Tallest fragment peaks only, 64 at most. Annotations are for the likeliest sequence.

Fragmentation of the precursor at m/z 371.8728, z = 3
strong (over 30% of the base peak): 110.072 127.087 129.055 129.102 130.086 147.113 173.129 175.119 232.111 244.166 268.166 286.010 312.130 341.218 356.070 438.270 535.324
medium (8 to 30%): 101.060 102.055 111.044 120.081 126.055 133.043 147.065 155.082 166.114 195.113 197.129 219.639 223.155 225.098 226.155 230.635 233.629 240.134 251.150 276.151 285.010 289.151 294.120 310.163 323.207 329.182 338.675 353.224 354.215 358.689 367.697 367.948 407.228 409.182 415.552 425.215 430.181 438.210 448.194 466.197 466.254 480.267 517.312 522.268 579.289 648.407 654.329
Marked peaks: 147.11 [y1+] | 244.17 [y2+] | 341.22 [y3+] | 438.27 [y4+] | 219.64 [y4++] | 535.32 [y5+] | 268.17 [y5++] | 648.41 [y6+] | 480.27 [y9++] | 155.08 [b2+] | 579.29 [b6+] | 338.68 [b7++] | 129.10 [y1-H2O+] | 130.09 [y1-NH3+] | 226.16 [y2-H2O+] | 323.21 [y3-H2O+] | 448.19 [b5-H2O+] | 127.09 [a2+] | 195.11 [int(PP)] | 223.16 [int(HL-CO)] | 225.10 [int(SH)] | 251.15 [int(HL)] | 294.12 [int(SSH-H2O)] | 312.13 [int(SSH)] | 409.18 [int(PSSH)] | 425.22 [int(SSHL)] | 522.27 [int(PSSHL)] | 110.07 [imm. H]
Possible identities:
1) GPSSHLPPPPK | 99%
Elemental formula: C51H80N14O14
Calculated mass: 1112.5978 Da
Precursor mass error: -1.1 ppm
Share of listed intensity explained: 59%
Backbone bonds with an ion: 7 of 10
Organism: Mus musculus
Neutral mass: 1112.597 Da

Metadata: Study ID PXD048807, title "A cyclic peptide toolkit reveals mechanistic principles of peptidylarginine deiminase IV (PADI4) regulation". The material is from Mus musculus. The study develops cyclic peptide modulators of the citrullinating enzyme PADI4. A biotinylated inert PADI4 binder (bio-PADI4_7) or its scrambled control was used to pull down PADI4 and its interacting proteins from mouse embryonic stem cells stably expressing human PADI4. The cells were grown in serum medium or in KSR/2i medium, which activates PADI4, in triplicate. Sample conditions: strain: E14 mouse embryonic stem cells; material: cell lysate; genotype: stable expression of human PADI4; extract: cyclic peptide pull-down. Digestion was done with trypsin. The instrument in this experiment was Q Exactive; ions were fragmented by HCD.